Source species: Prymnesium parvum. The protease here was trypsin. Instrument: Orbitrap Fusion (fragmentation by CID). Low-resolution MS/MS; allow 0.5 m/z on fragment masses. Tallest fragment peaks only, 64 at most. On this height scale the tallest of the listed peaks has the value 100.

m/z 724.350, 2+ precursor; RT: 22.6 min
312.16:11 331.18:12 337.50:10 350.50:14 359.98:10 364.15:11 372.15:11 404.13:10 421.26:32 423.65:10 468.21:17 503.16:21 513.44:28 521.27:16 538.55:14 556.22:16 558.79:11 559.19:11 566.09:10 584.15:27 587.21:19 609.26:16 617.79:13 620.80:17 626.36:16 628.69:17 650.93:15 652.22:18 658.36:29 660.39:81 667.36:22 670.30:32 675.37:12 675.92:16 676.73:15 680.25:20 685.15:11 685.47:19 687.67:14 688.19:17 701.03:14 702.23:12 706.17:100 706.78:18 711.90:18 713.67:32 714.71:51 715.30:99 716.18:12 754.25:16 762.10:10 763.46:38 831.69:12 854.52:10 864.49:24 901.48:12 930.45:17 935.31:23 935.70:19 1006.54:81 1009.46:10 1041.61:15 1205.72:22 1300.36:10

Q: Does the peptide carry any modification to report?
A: No, there is none to report.

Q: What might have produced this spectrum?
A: LEAQAATSASEQNK
Conf.: 99%

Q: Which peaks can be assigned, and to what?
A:
715.30 → precursor-H2O++
1006.54 → y(10)
763.46 → y(7)
513.44 → b(5)
864.49 → y(8)
667.36 → b(7)-H2O
1205.72 → y(12)
685.47 → b(7)
930.45 → b(10)
1041.61 → b(11)-H2O

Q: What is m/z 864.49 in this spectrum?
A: m/z 864.49 is labelled y(8), which refers to the last 8 residues (TSASEQNK), charge 1+.

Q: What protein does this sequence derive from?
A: Protein HIRA (AB1Y20_012791, A0AB34IJM0), residues 412 to 425.